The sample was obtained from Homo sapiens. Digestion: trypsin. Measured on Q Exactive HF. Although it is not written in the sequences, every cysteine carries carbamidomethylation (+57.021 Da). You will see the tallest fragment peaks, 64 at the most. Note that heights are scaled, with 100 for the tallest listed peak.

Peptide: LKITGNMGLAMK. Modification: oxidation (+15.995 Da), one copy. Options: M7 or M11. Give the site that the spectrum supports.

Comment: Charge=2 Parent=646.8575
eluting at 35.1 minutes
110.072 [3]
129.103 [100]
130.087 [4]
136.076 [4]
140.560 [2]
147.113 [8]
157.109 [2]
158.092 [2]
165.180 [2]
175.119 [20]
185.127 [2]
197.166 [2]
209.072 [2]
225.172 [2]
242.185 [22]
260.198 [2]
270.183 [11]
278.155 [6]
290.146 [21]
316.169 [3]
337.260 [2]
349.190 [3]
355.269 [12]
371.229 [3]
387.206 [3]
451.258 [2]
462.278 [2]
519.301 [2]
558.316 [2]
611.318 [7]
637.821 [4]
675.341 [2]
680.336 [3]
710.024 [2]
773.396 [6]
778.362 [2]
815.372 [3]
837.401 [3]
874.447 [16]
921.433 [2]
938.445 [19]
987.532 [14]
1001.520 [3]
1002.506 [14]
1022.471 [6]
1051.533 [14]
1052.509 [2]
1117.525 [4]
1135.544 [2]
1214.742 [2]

The site is M7, that is, LKITGNM[Oxidation]GLAMK. Putting the modification on M7 matches y2 at 278.155, y3 at 349.190 and y5 at 519.301; putting it on M11 does not.

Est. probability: 99%
Peak assignments: 129.103 (y1-H2O) | 130.087 (y1-NH3) | 147.113 (y1) | 242.185 (b2) | 278.155 (y2) | 316.169 (int LAM) | 337.260 (b3-H2O) | 349.190 (y3) | 355.269 (b3) | 462.278 (y4) | 519.301 (y5) | 773.396 (y8-CH4SO) | 837.401 (y8) | 874.447 (y9-CH4SO) | 921.433 (y9-NH3) | 938.445 (y9) | 987.532 (y10-CH4SO) | 1051.533 (y10)